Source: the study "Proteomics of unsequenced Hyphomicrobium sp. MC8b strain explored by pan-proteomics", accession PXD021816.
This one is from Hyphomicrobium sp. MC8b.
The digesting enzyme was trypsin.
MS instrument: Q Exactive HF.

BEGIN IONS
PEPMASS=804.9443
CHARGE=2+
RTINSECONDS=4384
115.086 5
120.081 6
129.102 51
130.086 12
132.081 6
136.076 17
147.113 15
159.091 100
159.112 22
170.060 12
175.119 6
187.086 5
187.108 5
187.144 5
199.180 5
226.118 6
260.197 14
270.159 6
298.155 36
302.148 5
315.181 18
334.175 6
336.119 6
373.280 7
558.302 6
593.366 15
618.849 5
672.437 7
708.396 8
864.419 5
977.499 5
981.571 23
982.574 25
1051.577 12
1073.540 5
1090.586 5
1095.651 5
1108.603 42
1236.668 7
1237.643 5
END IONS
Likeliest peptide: SVWKGPFVDGYLLK (very strong)
Chemical formula: C79H117N17O19 | Precursor mass error: +1.8 ppm | Share of listed intensity explained: 68% | Bond coverage: 10 of 13 | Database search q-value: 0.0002 | Observed mass: 1607.874 Da
What each peak is:
y1	147.113
y2	260.197
y3	373.280
y5	593.366
y6	708.396
y9	1051.577
y10	1108.603
y11++	618.849
b2	187.108
b5	558.302
b10	1073.540
y1-H2O	129.102
y1-NH3	130.086
y10-H2O	1090.586
a2	159.112
internal-GPF	302.148
internal-WK	315.181
internal-GYL	334.175
internal-DGY	336.119
imm(F)	120.081
imm(Y)	136.076
imm(W)	159.091